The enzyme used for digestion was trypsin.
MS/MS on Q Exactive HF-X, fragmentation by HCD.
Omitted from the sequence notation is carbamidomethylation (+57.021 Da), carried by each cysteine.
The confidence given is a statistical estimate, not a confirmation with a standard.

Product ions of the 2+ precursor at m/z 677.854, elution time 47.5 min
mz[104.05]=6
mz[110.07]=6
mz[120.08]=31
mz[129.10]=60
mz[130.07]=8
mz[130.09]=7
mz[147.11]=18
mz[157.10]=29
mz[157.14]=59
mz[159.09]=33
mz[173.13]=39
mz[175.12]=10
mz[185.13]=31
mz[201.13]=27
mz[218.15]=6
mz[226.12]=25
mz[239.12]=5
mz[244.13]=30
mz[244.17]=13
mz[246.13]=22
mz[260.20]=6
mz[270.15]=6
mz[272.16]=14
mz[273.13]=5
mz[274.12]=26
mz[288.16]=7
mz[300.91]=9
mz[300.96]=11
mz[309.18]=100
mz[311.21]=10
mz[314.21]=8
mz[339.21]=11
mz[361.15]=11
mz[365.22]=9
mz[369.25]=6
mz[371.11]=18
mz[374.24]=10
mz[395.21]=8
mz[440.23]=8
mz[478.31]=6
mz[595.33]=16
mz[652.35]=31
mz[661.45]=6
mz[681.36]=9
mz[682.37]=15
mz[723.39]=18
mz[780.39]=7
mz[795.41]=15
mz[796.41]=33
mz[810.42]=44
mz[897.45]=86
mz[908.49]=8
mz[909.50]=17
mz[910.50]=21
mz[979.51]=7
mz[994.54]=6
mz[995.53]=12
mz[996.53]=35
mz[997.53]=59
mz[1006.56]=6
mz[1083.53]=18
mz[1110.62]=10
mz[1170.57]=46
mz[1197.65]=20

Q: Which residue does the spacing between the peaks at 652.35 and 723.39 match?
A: The separation is 71.04, consistent with alanine (A) at residue mass 71.04.

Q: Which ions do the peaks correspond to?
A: 157.14: a(2); 159.09: immonium W; 175.12: y(1); 185.13: b(2); 244.17: a(3); 272.16: b(3); 395.21: y(3); 440.23: b(4)-H2O; 595.33: y(5); 652.35: y(6); 723.39: y(7); 810.42: y(8); 897.45: y(9); 1083.53: y(10); 1170.57: y(11)

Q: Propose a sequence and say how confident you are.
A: {"AISWSSAGSLGYR": 0.99}

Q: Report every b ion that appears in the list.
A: b2 and b3.

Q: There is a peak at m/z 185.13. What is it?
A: The peak at m/z 185.13 is assigned to b(2), which represents the first 2 residues (AI), charge 1+.